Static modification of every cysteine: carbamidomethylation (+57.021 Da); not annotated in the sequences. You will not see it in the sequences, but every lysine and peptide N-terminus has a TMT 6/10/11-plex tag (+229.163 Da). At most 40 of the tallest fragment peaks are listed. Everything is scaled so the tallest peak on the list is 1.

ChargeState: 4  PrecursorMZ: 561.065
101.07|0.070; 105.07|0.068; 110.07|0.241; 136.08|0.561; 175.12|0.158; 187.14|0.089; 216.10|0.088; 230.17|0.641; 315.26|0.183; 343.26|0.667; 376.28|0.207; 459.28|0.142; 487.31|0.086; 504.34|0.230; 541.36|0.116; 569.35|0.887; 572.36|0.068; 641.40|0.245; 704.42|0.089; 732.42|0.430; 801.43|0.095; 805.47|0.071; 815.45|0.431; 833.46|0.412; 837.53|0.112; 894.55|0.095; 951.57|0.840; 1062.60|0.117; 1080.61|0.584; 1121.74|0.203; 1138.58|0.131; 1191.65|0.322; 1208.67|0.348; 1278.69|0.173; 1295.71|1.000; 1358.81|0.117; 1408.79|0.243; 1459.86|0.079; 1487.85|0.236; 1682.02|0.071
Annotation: immonium Q at 101.07, immonium H at 110.07, immonium Y at 136.08, y1 at 175.12, internal SQ at 216.10, intact tag at 230.17, a1 at 315.26, b1 at 343.26, a3 at 541.36, b3 at 569.35, a4 at 704.42, b4 at 732.42, a5 at 805.47, b5-H2O at 815.45, b5 at 833.46, y5 at 837.53, y6 at 894.55, y7 at 951.57, y8-H2O at 1062.60, y8 at 1080.61, y9-NH3 at 1191.65, y9 at 1208.67, y10-NH3 at 1278.69, y10 at 1295.71, y11 at 1408.79
First choice: LPEYTLSQEGGPAHKR (0.99)
Chemical formula: C94[13C]8H163N25[15N]2O29
Calculated monoisotopic mass: 2240.2319 Da
Matched intensity: 81%
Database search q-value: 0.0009
Protein match: Interferon-inducible double-stranded RNA-dependent protein kinase activator A (PRKRA, O75569)
Precursor neutral mass: 2240.231 Da

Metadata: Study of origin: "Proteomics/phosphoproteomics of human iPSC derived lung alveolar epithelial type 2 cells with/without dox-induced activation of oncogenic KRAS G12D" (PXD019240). The biological source of the sample is Homo sapiens. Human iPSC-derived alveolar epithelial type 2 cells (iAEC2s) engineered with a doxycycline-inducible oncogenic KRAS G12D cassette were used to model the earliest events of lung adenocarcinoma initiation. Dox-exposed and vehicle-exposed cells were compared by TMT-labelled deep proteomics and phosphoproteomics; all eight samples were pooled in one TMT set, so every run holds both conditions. The sample: strain: iPSC line with NKX2-1 GFP and SFTPC tdTomato reporters; material: iPSC-derived alveolar epithelial type 2 cells; genotype: doxycycline-inducible KRAS G12D in AAVS1; extract: whole proteome; tmt mix: doxycycline vs vehicle. enzyme=trypsin. Mass spectrometer used: Q Exactive HF-X. Fragment m/z values are singly charged equivalents where a charge could be assigned, and as recorded otherwise.